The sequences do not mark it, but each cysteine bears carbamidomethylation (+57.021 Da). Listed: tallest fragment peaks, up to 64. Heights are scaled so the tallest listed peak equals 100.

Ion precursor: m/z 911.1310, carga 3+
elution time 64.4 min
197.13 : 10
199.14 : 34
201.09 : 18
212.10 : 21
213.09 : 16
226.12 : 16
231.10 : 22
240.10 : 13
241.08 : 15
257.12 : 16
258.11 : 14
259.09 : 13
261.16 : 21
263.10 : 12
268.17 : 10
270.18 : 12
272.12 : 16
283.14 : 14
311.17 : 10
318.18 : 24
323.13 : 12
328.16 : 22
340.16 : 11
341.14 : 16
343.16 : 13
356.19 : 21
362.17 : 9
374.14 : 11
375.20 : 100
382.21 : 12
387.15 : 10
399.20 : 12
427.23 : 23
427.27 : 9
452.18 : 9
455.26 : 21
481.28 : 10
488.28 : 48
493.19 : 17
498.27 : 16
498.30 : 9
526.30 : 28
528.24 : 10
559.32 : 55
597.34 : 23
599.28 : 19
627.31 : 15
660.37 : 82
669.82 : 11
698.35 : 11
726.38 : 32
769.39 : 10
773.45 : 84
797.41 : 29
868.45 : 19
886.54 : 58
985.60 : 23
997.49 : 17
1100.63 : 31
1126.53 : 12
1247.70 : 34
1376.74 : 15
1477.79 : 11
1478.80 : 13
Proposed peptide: VVAGGAAAEAAEEQTEFDVILTAIGGNK
ID confidence: very high
PTMs: none | Formula: C118H191N31O43 | Calculated monoisotopic mass: 2730.3712 Da | Precursor error: -0.0 ppm | Protein: Large ribosomal subunit protein bL12 (rplL, B6ENR4) | Protein positions: 39-66 | Cleavage: one end was not made by the enzyme
Assigned peaks:
* 199.14 = b2
* 201.09 = int(AE)
* 213.09 = int(TE-H2O)
* 231.10 = int(TE)
* 240.10 = int(EQ-H2O)
* 241.08 = int(EE-H2O)
* 257.12 = int(AGGA)
* 258.11 = int(EQ)
* 259.09 = int(EE)
* 261.16 = y2
* 263.10 = int(FD)
* 270.18 = b3
* 272.12 = int(AAE)
* 318.18 = y3
* 343.16 = int(AAAE)
* 362.17 = int(FDV)
* 375.20 = y4
* 387.15 = int(EEQ)
* 427.27 = a6
* 455.26 = b6
* 488.28 = y5
* 493.19 = int(TEFD)
* 498.30 = a7
* 526.30 = b7
* 559.32 = y6
* 597.34 = b8
* 660.37 = y7
* 726.38 = b9
* 773.45 = y8
* 797.41 = b10
* 868.45 = b11
* 886.54 = y9
* 985.60 = y10
* 997.49 = b12
* 1100.63 = y11
* 1126.53 = b13
* 1247.70 = y12
* 1376.74 = y13
* 1477.79 = y14
* 1478.80 = y14 M+1

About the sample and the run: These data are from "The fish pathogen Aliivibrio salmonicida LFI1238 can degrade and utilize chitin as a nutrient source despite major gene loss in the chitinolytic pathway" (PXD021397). The sample analysed here came from Aliivibrio salmonicida LFI1238. Sample conditions: strain: LFI1238; medium: minimal medium with 1% beta-chitin as sole carbon source; time: mid-exponential phase. The digesting enzyme was trypsin. Tandem mass spectra were obtained on Q Exactive by means of HCD fragmentation.